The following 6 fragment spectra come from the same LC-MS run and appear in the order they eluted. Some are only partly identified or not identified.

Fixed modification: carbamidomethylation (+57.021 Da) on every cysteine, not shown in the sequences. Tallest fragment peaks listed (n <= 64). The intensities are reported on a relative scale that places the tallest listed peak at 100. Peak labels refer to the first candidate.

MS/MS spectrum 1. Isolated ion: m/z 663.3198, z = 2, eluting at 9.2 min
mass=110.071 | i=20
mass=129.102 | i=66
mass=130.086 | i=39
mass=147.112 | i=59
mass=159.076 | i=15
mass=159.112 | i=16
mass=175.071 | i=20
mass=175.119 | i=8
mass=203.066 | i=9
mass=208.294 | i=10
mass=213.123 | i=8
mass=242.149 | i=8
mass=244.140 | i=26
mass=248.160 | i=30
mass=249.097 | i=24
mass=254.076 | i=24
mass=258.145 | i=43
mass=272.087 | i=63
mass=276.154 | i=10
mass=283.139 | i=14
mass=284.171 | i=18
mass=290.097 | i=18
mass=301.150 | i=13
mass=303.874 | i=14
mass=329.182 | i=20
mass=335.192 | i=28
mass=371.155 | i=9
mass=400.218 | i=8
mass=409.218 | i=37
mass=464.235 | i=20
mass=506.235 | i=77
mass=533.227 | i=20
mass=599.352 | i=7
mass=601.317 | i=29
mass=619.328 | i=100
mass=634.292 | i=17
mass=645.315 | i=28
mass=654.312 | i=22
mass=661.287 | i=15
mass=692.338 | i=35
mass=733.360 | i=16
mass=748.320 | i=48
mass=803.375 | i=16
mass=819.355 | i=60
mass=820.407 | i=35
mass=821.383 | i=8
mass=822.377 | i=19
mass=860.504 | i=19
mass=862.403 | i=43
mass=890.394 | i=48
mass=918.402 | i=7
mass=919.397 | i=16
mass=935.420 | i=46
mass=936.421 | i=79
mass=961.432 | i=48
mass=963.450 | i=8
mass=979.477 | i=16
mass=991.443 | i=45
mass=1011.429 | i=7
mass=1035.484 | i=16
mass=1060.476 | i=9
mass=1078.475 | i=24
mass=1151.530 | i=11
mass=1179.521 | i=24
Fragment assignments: y1-H2O at 129.102 | y1-NH3 at 130.086 | y1 at 147.112 | y2 at 248.160 | y3 at 335.192 | y4 at 464.235 | b4 at 506.235 | b5 at 634.292 | precursor-H2O²⁺ at 654.312 | y6 at 692.338 | b6 at 733.360 | y7-NH3 at 803.375 | y7 at 820.407 | b7 at 862.403 | y8-NH3 at 918.402 | y8 at 935.420 | a8 at 963.450 | b8 at 991.443 | b9-H2O at 1060.476 | b9 at 1078.475 | a10 at 1151.530 | b10 at 1179.521
ID: AYRN[Deamidated]QVEESTK, probability 95%
Precursor error: -0.6 ppm
Bonds covered: 8 of 10
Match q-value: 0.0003
Organism: Homo sapiens

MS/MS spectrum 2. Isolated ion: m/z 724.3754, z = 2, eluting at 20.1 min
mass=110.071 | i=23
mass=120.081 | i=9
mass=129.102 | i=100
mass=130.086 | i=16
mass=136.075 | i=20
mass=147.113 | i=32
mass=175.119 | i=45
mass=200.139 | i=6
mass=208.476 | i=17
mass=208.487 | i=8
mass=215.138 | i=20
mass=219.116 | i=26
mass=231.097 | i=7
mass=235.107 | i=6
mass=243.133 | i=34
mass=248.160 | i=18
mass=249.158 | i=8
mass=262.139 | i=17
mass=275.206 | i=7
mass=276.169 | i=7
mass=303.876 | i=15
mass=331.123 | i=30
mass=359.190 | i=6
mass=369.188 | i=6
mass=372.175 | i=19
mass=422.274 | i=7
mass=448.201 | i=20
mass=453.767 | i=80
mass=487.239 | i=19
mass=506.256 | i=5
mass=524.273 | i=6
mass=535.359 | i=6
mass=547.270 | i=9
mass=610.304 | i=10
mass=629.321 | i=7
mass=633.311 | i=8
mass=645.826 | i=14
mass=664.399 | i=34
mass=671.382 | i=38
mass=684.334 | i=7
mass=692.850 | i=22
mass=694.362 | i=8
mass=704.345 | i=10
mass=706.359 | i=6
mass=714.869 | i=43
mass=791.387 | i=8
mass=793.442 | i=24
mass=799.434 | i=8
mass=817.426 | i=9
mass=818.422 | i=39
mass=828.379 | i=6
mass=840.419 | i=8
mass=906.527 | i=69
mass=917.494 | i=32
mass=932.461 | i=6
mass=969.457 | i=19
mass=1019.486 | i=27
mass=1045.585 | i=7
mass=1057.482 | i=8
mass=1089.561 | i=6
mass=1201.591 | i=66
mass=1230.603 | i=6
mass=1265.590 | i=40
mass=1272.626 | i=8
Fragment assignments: y1-H2O at 129.102 | y1-NH3 at 130.086 | y1 at 147.113 | y2 at 262.139 | b3 at 331.123 | y4 at 448.201 | y5 at 547.270 | b6 at 629.321 | precursor-H2O²⁺ at 714.869 | y8 at 818.422 | y9 at 917.494 | y10 at 1045.585
ID: TNDAKVGTLVGEDK isolated at M+1, probability 99%
Bonds covered: 8 of 13
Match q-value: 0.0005
Organism: Homo sapiens

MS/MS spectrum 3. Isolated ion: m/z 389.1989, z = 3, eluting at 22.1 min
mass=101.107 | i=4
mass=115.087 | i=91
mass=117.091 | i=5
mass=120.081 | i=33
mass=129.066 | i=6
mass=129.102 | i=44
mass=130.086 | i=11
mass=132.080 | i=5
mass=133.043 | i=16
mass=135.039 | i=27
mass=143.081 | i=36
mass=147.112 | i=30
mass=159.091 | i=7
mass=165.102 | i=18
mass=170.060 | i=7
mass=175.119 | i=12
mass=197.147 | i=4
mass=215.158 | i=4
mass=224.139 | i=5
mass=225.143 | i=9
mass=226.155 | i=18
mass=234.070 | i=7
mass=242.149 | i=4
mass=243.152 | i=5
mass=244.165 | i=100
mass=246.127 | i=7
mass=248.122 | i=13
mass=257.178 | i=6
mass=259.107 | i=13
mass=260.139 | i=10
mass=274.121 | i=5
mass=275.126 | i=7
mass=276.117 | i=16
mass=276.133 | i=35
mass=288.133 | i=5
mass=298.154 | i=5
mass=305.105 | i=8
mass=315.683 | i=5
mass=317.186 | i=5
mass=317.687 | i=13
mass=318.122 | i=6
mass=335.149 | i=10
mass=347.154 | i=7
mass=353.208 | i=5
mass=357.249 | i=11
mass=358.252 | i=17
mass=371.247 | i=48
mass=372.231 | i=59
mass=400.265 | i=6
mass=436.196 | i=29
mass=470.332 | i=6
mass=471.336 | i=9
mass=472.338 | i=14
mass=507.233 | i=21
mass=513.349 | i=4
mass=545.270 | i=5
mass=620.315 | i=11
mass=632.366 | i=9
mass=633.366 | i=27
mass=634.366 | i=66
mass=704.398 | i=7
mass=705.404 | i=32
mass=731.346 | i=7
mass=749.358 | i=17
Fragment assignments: Imm-K at 101.107 | Imm-C(cam) at 133.043 | Imm-W at 159.091 | y1 at 175.119 | a2 at 260.139 | b2 at 288.133 | y2-NH3 at 318.122 | y2 at 335.149 | y3 at 436.196 | y4 at 507.233 | b4 at 545.270 | y5 at 620.315 | y6-H2O at 731.346 | y6 at 749.358
ID: TWKELATCR isolated at M+1, probability 90%
Bonds covered: 7 of 8
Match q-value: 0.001
Organism: Homo sapiens

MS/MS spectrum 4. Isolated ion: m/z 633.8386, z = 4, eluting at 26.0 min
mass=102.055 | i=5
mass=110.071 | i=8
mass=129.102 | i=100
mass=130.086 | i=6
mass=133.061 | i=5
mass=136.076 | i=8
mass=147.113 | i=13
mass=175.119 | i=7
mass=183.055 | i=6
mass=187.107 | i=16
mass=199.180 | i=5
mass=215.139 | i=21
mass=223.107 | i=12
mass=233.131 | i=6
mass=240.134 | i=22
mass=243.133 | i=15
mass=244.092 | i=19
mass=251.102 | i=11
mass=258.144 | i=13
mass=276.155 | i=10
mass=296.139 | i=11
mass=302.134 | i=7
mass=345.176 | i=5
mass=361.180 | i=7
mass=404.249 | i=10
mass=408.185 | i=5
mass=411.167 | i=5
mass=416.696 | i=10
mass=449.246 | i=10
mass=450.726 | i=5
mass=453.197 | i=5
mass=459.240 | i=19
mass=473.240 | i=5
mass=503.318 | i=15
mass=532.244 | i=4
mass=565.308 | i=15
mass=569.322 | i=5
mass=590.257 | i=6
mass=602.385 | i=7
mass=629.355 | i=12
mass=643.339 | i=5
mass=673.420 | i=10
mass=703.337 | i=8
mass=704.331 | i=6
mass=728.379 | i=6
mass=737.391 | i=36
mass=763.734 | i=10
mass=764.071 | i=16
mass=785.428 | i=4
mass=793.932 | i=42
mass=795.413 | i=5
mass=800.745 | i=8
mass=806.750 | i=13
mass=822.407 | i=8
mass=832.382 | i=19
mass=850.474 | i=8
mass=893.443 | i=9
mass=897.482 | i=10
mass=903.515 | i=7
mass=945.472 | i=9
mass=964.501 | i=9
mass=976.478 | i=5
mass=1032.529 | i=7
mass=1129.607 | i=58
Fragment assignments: Imm-E at 102.055 | y1-H2O at 129.102 | y1-NH3 at 130.086 | y1 at 147.113 | a2 at 215.139 | b2 at 243.133 | y2-H2O at 258.144 | y2 at 276.155 | internal TEA at 302.134 | internal SEK at 345.176 | y3 at 404.249 | b7-NH3²⁺ at 408.185 | b7²⁺ at 416.696 | b8²⁺ at 473.240 | y4 at 503.318 | y10²⁺ at 565.308 | y5 at 602.385 | y11²⁺ at 629.355 | y6 at 673.420 | b6 at 704.331 | y13-H2O²⁺ at 728.379 | y13²⁺ at 737.391 | y20³⁺ at 763.734 | y20³⁺ M+1 at 764.071 | y14²⁺ at 793.932 | y21³⁺ at 806.750 | b7 at 832.382 | y15²⁺ at 850.474 | y8 at 903.515 | b8 at 945.472 | y10 at 1129.607
ID: IEKEGM[Oxidation]QLISEKPETEAVVKEK isolated at M+1, probability 99%
Bonds covered: 15 of 21
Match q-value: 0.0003
Organism: Homo sapiens

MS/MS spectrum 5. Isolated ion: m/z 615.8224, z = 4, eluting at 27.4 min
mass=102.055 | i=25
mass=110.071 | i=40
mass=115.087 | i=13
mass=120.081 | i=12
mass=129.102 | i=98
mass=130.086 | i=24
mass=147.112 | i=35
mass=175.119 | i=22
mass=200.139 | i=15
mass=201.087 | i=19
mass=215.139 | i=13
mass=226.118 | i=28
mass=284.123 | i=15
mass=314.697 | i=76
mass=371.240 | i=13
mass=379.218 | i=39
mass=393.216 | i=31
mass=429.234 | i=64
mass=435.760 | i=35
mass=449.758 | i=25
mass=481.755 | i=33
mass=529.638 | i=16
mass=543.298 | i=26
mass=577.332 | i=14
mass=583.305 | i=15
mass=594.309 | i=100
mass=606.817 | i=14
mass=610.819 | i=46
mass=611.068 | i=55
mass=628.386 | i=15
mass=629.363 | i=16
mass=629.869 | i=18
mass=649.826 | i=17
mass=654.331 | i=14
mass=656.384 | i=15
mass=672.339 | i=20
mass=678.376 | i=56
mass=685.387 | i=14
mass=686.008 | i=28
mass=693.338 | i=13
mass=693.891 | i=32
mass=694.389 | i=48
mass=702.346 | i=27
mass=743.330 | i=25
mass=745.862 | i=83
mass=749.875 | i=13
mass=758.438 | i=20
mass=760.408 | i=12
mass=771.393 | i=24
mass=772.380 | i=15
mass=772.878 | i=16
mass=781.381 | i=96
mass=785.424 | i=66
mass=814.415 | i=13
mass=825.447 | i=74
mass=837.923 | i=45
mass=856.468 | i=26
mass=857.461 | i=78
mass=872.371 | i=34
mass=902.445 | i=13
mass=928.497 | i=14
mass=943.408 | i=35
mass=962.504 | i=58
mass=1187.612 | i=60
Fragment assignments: Imm-E at 102.055 | Imm-H at 110.071 | Imm-F at 120.081 | y1 at 175.119 | internal PQ at 226.118 | b7²⁺ at 393.216 | b8²⁺ at 449.758 | y8²⁺ at 481.755 | b5 at 543.298 | y5 at 577.332 | y10²⁺ at 594.309 | precursor-H2O⁴⁺ at 611.068 | a6 at 628.386 | y11-H2O²⁺ at 649.826 | b6 at 656.384 | y6 at 678.376 | y12-H2O²⁺ at 693.338 | y12²⁺ at 702.346 | y13²⁺ at 745.862 | y14-H2O²⁺ at 772.380 | y14-H2O²⁺ M+1 at 772.878 | y14²⁺ at 781.381 | b7 at 785.424 | y7 at 825.447 | y15²⁺ at 837.923 | y16²⁺ at 902.445 | y8 at 962.504 | y10 at 1187.612
ID: SRKGNIELASSEPQHFTTTVTR isolated at M+1, probability 99%
Bonds covered: 12 of 21
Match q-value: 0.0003
Organism: Homo sapiens

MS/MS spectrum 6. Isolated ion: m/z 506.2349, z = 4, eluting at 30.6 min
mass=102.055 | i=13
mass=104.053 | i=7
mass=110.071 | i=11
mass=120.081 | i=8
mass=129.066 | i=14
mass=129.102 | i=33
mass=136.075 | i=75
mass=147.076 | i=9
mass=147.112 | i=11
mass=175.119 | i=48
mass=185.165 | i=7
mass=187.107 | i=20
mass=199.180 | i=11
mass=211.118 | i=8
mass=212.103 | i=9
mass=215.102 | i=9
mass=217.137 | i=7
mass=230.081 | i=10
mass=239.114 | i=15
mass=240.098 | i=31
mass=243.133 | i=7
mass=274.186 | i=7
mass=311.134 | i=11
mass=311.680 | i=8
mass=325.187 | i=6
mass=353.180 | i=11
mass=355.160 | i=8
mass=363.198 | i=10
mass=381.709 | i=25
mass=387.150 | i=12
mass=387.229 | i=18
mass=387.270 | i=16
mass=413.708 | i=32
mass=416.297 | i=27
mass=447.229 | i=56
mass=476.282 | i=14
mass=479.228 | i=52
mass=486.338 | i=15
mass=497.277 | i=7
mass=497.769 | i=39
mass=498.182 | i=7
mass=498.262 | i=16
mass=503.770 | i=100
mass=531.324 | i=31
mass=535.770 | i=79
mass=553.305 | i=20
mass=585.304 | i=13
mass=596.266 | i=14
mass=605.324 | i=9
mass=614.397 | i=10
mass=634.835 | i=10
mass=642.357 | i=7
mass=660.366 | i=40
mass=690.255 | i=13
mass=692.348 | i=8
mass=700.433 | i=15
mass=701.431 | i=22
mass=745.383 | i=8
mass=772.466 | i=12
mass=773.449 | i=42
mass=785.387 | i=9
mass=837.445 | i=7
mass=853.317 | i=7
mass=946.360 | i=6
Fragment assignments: Imm-E at 102.055 | Imm-M at 104.053 | Imm-H at 110.071 | Imm-Y at 136.075 | a2 at 147.076 | y1 at 175.119 | y5²⁺ at 311.680 | y7-CH4SO²⁺ at 381.709 | internal N[Deamidated]GVD at 387.150 | y7²⁺ at 413.708 | y8-CH4SO²⁺ at 447.229 | y8²⁺ at 479.228 | y9-CH4SO²⁺ at 503.770 | y9²⁺ at 535.770 | y10-CH4SO²⁺ at 553.305 | y10²⁺ at 585.304 | y5-NH3 at 605.324 | b7 at 690.255 | b8 at 853.317
ID: SSEN[Deamidated]GVDYVIMGM[Oxidation]PHRGR, probability 80%

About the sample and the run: The specimen is from Homo sapiens. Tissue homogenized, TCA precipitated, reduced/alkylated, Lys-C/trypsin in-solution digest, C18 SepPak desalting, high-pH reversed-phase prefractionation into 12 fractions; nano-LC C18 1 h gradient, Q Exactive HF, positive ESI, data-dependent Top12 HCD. The proteins were cleaved with trypsin. Fragmentation was carried out by HCD.